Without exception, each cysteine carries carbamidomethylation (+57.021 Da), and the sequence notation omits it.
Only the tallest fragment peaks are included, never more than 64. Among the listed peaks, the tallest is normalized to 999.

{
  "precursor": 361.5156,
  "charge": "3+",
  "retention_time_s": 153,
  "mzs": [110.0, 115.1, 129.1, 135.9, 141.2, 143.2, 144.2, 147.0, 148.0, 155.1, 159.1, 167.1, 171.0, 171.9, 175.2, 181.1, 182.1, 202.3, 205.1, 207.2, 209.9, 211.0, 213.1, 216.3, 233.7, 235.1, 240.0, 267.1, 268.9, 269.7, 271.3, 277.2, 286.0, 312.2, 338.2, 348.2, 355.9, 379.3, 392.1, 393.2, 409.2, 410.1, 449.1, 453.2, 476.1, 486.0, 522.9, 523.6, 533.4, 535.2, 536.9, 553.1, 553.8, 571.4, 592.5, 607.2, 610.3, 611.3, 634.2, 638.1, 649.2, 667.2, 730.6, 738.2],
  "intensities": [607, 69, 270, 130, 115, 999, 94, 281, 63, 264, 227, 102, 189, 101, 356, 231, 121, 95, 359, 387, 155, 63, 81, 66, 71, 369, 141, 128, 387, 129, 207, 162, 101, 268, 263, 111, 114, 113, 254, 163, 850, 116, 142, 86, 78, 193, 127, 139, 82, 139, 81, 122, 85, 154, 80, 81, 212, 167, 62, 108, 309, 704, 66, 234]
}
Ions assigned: y1 +R (175.2) | y2 +H (312.2) | y3 +P (409.2) | y3++ (205.1) | y5 +GS (553.1) | y6 +G (610.3) | y7 +G (667.2) | y8 +A (738.2) | b2 +GL (171.0) | a2 (143.2) | imm H (110.0) | y3 iso1 (410.1)
Interpretation: GLSSAGGGSPHR
Match confidence: 0.99
PTMs: none
Theoretical neutral mass: 1081.5265 Da
Mass error: -1.4 ppm
Matched intensity: 39%
Backbone bonds with an ion: 8 of 11
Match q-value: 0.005
Order taken from the database: G1-L2, G8-S9

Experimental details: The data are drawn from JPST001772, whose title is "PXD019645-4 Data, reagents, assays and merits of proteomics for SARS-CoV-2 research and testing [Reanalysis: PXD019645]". Digestion enzyme: trypsin. MS used: Orbitrap Fusion Lumos. Fragments were measured at unit resolution, so match them within 0.5 m/z.